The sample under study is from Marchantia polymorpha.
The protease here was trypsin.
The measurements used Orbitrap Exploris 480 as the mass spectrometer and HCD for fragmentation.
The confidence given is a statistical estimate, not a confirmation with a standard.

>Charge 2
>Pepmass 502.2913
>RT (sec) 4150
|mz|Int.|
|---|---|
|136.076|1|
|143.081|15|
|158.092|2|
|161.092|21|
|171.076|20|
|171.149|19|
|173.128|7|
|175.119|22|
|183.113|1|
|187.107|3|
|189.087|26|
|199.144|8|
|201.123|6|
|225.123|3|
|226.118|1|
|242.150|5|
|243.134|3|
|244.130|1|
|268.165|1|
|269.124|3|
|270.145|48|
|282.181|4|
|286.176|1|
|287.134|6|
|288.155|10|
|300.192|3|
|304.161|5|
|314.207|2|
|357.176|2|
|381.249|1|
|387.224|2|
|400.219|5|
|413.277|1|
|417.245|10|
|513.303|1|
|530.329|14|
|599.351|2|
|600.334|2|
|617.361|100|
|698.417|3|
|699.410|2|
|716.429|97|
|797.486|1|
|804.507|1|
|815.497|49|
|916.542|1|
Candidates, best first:
#1 STVVSLIER	98%
Molecular formula: C43H78N12O15; Calculated monoisotopic mass: 1002.5710 Da; Error: -2.9 ppm; Observed mass: 1002.568 Da
Identified fragments:
  158.092 y1-NH3
  161.092 a2
  171.076 b2-H2O
  171.149 int(VV-CO)
  173.128 int(TV-CO)
  175.119 y1
  183.113 int(TV-H2O)
  187.107 int(VS)
  189.087 b2
  199.144 int(VV)
  201.123 int(TV)
  225.123 int(IE-H2O)
  243.134 int(IE)
  268.165 int(VVS-H2O)
  270.145 b3-H2O
  282.181 int(TVV-H2O)
  286.176 int(VVS)
  287.134 y2-NH3
  288.155 b3
  300.192 int(TVV)
  304.161 y2
  314.207 int(SLI)
  387.224 b4
  400.219 y3-NH3
  413.277 int(VSLI)
  417.245 y3
  513.303 y4-NH3
  530.329 y4
  599.351 y5-H2O
  600.334 y5-NH3
  617.361 y5
  698.417 y6-H2O
  716.429 y6
  797.486 y7-H2O
  815.497 y7
  916.542 y8